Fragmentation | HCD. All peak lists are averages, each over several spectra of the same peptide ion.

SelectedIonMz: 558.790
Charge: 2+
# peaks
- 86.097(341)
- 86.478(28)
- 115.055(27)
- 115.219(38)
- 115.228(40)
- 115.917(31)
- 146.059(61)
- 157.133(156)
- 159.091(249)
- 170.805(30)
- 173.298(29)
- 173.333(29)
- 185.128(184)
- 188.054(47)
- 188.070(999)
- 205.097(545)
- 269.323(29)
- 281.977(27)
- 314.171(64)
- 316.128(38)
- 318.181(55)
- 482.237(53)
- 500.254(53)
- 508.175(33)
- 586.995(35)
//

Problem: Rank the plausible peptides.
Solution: {"ALEWLADIW": "99%"}

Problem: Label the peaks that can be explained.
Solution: y1 +W 205.10; y2 +I 318.18; b2 +AL 185.13; b3 +E 314.17; b4 +W 500.25; b4-H2O 482.24; a2 157.13; int. EW 316.13; immonium L/I 86.10; immonium W 159.09